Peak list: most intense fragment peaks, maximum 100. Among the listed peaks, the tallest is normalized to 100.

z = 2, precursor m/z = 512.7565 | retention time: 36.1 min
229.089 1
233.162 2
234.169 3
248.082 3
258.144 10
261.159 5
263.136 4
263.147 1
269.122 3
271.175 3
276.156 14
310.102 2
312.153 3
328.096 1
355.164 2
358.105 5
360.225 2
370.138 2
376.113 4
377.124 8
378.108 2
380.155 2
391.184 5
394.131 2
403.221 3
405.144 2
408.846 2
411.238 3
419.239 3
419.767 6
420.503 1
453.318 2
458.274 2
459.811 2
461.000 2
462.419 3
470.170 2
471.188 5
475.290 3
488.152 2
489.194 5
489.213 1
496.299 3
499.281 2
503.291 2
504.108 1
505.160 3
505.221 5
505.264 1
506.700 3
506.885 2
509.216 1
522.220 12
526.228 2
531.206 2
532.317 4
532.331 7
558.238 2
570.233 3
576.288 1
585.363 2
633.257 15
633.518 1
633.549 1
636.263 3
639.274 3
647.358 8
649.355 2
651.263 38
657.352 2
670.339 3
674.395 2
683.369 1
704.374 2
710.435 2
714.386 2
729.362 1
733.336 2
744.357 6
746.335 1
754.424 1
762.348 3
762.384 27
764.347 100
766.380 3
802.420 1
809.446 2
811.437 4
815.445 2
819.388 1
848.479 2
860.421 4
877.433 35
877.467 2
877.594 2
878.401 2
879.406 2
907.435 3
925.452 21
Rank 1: FLIEMDEK 99%
Elemental formula: C46H73N9O15S
Theoretical neutral mass: 1023.4947 Da
Protein: Lysyl-tRNA synthetase (CCNA_00757, A0A0H3C7Q6)
Taxon: Caulobacter vibrioides
Fragment matches:
  233.162 a2
  258.144 y2-H2O
  261.159 b2
  276.156 y2
  391.184 y3
  475.290 a4
  503.291 b4
  505.160 EMDE internal
  522.220 y4
  633.257 y5-H2O
  651.263 y5
  746.335 y6-H2O
  764.347 y6
  860.421 y7-NH3
  877.433 y7
  878.401 b7
  879.406 b7 13C

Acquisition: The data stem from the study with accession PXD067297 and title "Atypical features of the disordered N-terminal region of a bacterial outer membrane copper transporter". Sample: Caulobacter vibrioides NA1000. Conditions of this sample: strain: NA1000; medium: PYE. Peptides were generated by digestion with trypsin. The measurements were made on timsTOF Pro.